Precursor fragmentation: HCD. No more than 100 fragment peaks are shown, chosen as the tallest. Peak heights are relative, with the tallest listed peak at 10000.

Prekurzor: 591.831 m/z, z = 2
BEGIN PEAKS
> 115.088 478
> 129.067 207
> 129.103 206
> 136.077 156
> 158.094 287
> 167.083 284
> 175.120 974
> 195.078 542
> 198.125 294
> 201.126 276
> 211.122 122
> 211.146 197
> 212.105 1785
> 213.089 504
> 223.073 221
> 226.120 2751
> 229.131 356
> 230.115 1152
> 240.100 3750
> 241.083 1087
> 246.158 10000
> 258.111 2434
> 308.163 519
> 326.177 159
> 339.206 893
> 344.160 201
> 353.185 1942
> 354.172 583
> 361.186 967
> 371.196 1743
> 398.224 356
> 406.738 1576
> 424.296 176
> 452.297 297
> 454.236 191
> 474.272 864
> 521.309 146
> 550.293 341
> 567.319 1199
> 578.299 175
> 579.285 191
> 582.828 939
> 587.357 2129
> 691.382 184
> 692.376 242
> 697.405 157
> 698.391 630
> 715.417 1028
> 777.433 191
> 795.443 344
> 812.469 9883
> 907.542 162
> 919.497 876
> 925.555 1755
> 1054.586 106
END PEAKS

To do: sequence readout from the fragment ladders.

Precursor at m/z 591.831 and 2+, hence neutral mass 1181.647 Da.

y ladder as read from the C-terminus, with water plus a proton (19.018) as the base:
y1 175.120: +156.102 = R
y2 246.158: +71.038 = A
y3 361.186: +115.028 = D
y4 474.272: +113.086 = L/I
y5 587.357: +113.085 = L/I
y6 715.417: +128.060 = Q
y7 812.469: +97.052 = P
y8 925.555: +113.086 = L/I
Final y -> MH+: 257.10 = a gap that fits A + W, or C(+57.02) + P, or E + Q (order open)

b series, read from the N-terminus, starting from a proton (1.007):
b2 258.111: +257.104 = a gap that fits A + W, or E + Q (order open)
b3 371.196: +113.085 = L/I

So far the sequence reads <257.104>LPQLLDAR, with masses in place of the unread parts. Leu and Ile weigh the same, so both are written L.

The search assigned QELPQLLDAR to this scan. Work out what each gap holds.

Gap 257.104 -> QE (257.101)
Total: 1181.640 Da calculated, 1181.647 Da from the precursor.

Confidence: 99%
Matched peaks: 158.094 -> y1-17 | 175.120 -> y1 | 198.125 -> int(PQ-28) | 211.146 -> int(LP) | 226.120 -> int(PQ) | 229.131 -> y2-17 | 230.115 -> a2 | 240.100 -> b2-18 | 241.083 -> b2-17 | 246.158 -> y2 | 258.111 -> b2 | 339.206 -> int(LPQ) | 344.160 -> y3-17 | 353.185 -> b3-18 | 354.172 -> b3-17 | 361.186 -> y3 | 371.196 -> b3 | 398.224 -> y7-17(2+) | 406.738 -> y7(2+) | 474.272 -> y4 | 567.319 -> int(PQLLD) | 578.299 -> b5-18 | 579.285 -> b5-17 | 582.828 -> parent-18(2+) | 587.357 -> y5 | 691.382 -> b6-18 | 697.405 -> y6-18 | 698.391 -> y6-17 | 715.417 -> y6 | 795.443 -> y7-17 | 812.469 -> y7 | 907.542 -> y8-18 | 919.497 -> b8-18 | 925.555 -> y8